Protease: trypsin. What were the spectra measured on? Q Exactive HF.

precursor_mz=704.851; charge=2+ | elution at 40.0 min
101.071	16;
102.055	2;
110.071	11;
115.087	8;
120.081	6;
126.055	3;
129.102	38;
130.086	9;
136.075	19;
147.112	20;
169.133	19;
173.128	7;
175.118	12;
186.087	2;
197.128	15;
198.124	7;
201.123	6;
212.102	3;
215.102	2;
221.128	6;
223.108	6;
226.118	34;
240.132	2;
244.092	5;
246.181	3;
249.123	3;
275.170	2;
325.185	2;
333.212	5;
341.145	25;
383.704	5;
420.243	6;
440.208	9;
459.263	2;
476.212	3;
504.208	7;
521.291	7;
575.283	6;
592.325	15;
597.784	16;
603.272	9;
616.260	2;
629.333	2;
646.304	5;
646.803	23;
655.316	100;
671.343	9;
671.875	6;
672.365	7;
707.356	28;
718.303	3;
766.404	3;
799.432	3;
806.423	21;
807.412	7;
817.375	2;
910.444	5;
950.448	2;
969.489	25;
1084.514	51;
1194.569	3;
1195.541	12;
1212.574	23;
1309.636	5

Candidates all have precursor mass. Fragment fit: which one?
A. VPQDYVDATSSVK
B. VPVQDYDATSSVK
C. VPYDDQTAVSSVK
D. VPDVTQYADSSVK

Option A.

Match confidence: very high
Annotation: 147.112: y(1) +K, 246.181: y(2) +V, 333.212: y(3) +S, 420.243: y(4) +S, 521.291: y(5) +T, 592.325: y(6) +A, 707.356: y(7) +D, 806.423: y(8) +V, 969.489: y(9) +Y, 1084.514: y(10) +D, 1212.574: y(11) +Q, 1309.636: y(12) +P, 655.316: y(12)++, 197.128: b(2) +VP, 325.185: b(3) +Q, 440.208: b(4) +D, 603.272: b(5) +Y, 817.375: b(7) +VD, 129.102: y(1)-H2O, 130.086: y(1)-NH3, 1194.569: y(11)-H2O, 1195.541: y(11)-NH3, 597.784: y(11)-H2O++, 646.304: y(12)-H2O++, 646.803: y(12)-NH3++, 169.133: a(2), 575.283: a(5), 198.124: internal PQ-CO, 215.102: internal VD, 226.118: internal PQ, 244.092: internal QD, 341.145: internal PQD, 504.208: internal PQDY, 718.303: internal PQDYVD, 101.071: imm. Q, 136.075: imm. Y